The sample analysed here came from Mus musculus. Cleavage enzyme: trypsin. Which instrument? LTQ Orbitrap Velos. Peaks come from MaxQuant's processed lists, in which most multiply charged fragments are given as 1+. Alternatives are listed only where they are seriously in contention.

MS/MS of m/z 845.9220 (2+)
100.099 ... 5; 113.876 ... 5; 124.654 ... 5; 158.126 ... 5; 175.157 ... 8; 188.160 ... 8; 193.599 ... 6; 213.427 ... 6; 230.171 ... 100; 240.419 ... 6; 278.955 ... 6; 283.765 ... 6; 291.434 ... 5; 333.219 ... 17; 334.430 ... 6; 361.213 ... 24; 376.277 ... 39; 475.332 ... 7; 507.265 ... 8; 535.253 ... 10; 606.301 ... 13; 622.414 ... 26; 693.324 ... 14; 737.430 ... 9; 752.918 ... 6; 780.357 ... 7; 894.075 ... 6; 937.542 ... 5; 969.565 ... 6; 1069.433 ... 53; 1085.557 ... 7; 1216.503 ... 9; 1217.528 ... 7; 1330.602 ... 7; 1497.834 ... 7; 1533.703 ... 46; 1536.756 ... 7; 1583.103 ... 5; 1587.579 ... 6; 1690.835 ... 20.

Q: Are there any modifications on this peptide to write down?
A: Yes, this peptide carries a TMT 6/10/11-plex tag on the N-terminus, propionamide on C2, propionamide on C6 and a TMT 6/10/11-plex tag on K10.

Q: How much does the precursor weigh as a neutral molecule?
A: 1689.829 Da. Working: subtract the proton mass 1.00728 from the m/z, then multiply by 2.

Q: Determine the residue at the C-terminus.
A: Residue: lysine (K).

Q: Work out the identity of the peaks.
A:
ion	m/z
tag ion	230.171
a1	333.219
b1	361.213
y1	376.277
a2	507.265
b2	535.253
b3	606.301
y3	622.414
b4	693.324
y4	737.430
b5	780.357
b7	1069.433
y7	1085.557
b8	1216.503
prec	1690.835

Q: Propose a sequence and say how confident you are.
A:
1. [TMT6plex]-MC[Propionamide]ASSC[Propionamide]DFVK[TMT6plex]	secure, 99%